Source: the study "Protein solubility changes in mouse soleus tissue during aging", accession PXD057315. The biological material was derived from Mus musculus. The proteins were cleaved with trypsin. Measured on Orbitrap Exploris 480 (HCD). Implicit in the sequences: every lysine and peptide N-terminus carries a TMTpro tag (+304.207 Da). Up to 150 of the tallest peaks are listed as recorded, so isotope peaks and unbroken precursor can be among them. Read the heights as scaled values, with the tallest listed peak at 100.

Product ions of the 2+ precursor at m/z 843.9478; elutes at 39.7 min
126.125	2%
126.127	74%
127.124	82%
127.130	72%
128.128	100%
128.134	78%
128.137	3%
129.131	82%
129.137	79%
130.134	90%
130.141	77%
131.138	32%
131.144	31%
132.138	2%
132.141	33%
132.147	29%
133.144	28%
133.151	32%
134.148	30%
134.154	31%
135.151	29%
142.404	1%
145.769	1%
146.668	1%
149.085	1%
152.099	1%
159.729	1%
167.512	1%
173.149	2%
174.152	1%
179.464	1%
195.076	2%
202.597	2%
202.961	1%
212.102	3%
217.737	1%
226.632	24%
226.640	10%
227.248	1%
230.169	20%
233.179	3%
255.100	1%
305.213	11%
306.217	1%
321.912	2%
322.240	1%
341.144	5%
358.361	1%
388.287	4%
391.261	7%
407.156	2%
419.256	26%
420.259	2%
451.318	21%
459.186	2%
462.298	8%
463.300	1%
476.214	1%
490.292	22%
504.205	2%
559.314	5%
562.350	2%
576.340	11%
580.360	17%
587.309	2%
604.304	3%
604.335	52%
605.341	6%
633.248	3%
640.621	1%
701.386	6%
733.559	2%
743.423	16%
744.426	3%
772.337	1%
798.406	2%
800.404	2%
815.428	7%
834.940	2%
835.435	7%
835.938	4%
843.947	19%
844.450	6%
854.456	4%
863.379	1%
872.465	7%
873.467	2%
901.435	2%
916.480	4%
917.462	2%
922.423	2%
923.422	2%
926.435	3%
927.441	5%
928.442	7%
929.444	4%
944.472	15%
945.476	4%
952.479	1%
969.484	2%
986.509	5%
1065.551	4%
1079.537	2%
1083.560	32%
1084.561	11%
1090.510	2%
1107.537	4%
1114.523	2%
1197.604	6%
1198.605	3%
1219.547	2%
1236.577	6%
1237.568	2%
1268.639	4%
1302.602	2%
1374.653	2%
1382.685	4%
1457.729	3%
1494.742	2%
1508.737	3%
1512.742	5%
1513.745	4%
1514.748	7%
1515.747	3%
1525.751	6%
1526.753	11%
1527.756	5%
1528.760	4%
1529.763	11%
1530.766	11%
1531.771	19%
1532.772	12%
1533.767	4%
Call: NANPNEYEK (very high)
Mods: only the fixed ones; Theoretical neutral mass: 1685.8870 Da; Mass error: -3.5 ppm; Bond coverage: 8 of 8; Source protein: Myosin-binding protein C, slow-type (Mybpc1, A0A571BEN1); Organism: Mus musculus
Annotation: reporter ion (126.125); reporter ion (126.127); reporter ion (127.124); reporter ion (127.130); reporter ion (128.128); reporter ion (128.134); reporter ion (128.137); reporter ion (129.131); reporter ion (129.137); reporter ion (130.134); reporter ion (130.141); reporter ion (131.138); reporter ion (131.144); reporter ion (132.138); reporter ion (132.141); reporter ion (132.147); reporter ion (133.144); reporter ion (133.151); reporter ion (134.148); reporter ion (134.154); reporter ion (135.151); internal NP (212.102); whole tag (305.213); whole tag isotope (306.217); internal PNE (341.144); a1 (391.261); internal NEY (407.156); b1 (419.256); b1 isotope (420.259); y1 (451.318); a2 (462.298); a2 isotope (463.300); b2 (490.292); internal PNEY (504.205); y2-H2O (562.350); a3 (576.340); y2 (580.360); b3-NH3 (587.309); b3 (604.335); b3 isotope (605.341); internal PNEYE (633.248); b4 (701.386); y3 (743.423); y3 isotope (744.426); b5-NH3 (798.406); b5 (815.428); precursor-H2O++ (834.940); precursor-NH3++ (835.435); precursor-NH3++ isotope (835.938); precursor++ (843.947); precursor++ isotope (844.450); y4-H2O (854.456); y4 (872.465); y4 isotope (873.467); a6 (916.480); b6-NH3 (927.441); b6 (944.472); b6 isotope (945.476); y5-NH3 (969.484); y5 (986.509); y6-H2O (1065.551); a7 (1079.537); y6 (1083.560); y6 isotope (1084.561); b7-NH3 (1090.510); b7 (1107.537); y7 (1197.604); y7 isotope (1198.605); b8-NH3 (1219.547); b8 (1236.577); y8 (1268.639)